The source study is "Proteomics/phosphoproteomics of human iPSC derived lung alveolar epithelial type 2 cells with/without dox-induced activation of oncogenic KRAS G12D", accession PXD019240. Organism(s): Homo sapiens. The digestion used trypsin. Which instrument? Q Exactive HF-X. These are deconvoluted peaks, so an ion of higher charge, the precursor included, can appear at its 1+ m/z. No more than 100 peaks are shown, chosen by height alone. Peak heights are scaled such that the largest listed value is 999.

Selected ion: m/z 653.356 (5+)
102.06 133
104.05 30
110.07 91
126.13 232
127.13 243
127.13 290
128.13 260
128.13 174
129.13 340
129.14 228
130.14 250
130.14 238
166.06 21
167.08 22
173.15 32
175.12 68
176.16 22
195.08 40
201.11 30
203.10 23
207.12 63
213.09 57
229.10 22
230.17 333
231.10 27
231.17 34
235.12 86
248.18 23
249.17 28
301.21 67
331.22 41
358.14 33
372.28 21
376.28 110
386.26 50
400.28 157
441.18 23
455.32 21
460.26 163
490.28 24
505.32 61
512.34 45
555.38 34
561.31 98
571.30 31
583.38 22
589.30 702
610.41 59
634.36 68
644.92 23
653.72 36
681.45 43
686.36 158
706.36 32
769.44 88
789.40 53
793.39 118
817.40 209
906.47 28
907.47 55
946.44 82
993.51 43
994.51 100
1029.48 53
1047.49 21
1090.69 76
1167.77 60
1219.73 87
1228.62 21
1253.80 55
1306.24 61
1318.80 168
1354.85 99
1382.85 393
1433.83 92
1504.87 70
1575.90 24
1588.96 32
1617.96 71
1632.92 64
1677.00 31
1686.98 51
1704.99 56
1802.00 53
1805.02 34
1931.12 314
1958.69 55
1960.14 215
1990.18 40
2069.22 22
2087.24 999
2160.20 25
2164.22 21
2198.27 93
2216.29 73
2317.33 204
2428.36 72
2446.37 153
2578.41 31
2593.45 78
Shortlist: {"[TMT6plex]-TEEPMETEPK[TMT6plex]GAADVEK[TMT6plex]VEEK[TMT6plex]": "99%"}
Modifications: a TMT 6/10/11-plex tag on the N-terminus, a TMT 6/10/11-plex tag on K10, a TMT 6/10/11-plex tag on K17 and a TMT 6/10/11-plex tag on K21 | Formula: C130[13C]16H240N28[15N]4O48S | Calculated mass: 3261.7462 Da | Intensity explained: 70% | Bonds covered: 19 of 20 | Source protein: Chromodomain-helicase-DNA-binding protein 4 (CHD4, Q14839) | Precursor neutral mass: 3261.744 Da | Order not shown by the fragments: K17-V18
Labelled peaks: 376.28: y1 +K[TMT6plex], 505.32: y2 +E, 634.36: y3 +E, 1090.69: y5 +K[TMT6plex]V, 1219.73: y6 +E, 1318.80: y7 +V, 1433.83: y8 +D, 1504.87: y9 +A, 1575.90: y10 +A, 1632.92: y11 +G, 1990.18: y12 +K[TMT6plex], 2087.24: y13 +P, 2216.29: y14 +E, 2317.33: y15 +T, 2446.37: y16 +E, 331.22: b1 +[TMT6plex]-T, 460.26: b2 +E, 589.30: b3 +E, 686.36: b4 +P, 817.40: b5 +M, 946.44: b6 +E, 1047.49: b7 +T, 2069.22: y13-H2O, 2198.27: y14-H2O, 2428.36: y16-H2O, 571.30: b3-H2O, 1029.48: b7-H2O, 906.47: b13-H2O++, 561.31: a3, 789.40: a5, 201.11: int(PM-CO), 203.10: int(ET-CO), 213.09: int(ET-H2O), 229.10: int(PM), 231.10: int(ET), 358.14: int(EPM), 455.32: int(PK[TMT6plex]), 512.34: int(PK[TMT6plex]G), 583.38: int(PK[TMT6plex]GA), 769.44: int(PK[TMT6plex]GAAD), 102.06: imm(E), 104.05: imm(M), 230.17: tag ion, 126.13: reporter ion, 127.13: reporter ion, 127.13: reporter ion, 128.13: reporter ion, 128.13: reporter ion, 129.13: reporter ion, 129.14: reporter ion, 130.14: reporter ion, 130.14: reporter ion, 231.17: tag ion isotope